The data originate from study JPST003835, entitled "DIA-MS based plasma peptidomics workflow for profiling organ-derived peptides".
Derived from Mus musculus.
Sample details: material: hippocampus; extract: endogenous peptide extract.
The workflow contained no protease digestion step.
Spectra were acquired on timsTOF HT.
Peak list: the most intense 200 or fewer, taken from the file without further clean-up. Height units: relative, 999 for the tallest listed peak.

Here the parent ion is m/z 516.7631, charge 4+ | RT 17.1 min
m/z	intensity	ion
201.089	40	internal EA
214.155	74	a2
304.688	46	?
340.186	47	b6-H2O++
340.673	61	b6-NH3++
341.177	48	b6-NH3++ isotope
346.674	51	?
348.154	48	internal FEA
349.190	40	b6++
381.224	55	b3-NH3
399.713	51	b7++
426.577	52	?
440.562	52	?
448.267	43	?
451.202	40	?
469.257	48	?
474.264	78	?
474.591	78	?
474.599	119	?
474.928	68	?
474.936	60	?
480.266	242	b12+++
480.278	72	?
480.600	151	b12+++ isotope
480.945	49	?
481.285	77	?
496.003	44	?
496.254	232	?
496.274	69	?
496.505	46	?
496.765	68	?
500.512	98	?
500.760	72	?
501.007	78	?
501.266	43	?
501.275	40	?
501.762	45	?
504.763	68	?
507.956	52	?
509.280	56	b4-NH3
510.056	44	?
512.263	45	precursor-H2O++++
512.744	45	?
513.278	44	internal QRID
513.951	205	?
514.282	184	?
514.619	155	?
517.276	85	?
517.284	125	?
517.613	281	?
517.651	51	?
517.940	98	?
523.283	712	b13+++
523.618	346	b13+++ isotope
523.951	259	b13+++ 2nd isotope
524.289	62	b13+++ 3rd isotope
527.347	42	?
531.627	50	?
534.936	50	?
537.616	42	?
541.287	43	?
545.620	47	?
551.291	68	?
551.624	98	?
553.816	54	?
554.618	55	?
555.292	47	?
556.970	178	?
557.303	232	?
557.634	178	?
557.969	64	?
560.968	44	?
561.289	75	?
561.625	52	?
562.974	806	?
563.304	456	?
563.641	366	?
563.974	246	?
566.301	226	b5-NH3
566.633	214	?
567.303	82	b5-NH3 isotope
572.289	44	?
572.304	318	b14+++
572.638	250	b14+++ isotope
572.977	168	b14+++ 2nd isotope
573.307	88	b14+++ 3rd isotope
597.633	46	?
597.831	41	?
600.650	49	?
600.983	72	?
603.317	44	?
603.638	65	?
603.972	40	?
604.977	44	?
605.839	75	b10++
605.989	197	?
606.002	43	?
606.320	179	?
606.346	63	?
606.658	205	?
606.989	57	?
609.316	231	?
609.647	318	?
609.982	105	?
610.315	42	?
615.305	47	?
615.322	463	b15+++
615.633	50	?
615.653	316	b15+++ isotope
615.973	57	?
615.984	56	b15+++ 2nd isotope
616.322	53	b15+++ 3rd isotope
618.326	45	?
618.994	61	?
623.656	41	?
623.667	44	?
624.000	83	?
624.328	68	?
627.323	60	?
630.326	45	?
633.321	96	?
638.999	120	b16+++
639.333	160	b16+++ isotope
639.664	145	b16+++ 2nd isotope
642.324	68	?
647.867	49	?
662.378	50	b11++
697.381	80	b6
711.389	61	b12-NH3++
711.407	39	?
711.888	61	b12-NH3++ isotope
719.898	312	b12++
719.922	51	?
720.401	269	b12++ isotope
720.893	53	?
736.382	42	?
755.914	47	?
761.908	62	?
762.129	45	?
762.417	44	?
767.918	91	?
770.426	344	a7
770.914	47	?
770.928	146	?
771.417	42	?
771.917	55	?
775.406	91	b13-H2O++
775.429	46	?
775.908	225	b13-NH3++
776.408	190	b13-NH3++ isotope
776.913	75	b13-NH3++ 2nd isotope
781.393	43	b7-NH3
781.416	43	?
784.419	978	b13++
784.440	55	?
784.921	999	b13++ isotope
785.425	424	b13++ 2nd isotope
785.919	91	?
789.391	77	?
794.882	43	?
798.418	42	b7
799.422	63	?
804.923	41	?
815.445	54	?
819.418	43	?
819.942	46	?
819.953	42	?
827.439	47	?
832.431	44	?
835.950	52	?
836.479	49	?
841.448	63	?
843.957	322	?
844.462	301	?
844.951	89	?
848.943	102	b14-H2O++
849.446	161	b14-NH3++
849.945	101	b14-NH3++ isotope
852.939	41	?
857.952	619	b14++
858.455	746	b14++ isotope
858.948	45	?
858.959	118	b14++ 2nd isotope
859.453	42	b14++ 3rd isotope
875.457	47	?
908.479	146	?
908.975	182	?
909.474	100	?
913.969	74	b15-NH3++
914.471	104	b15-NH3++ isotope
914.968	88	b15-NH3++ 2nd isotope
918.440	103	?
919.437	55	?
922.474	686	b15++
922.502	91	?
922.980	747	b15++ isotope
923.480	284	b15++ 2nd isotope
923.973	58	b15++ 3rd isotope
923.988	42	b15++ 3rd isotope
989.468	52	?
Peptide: QIRQGNTKQRIDEFEAM, probability 99%
Elemental formula: C86H142N28O29S | Precursor mass error: +0.7 ppm | Cleavages seen: 9 of 16 | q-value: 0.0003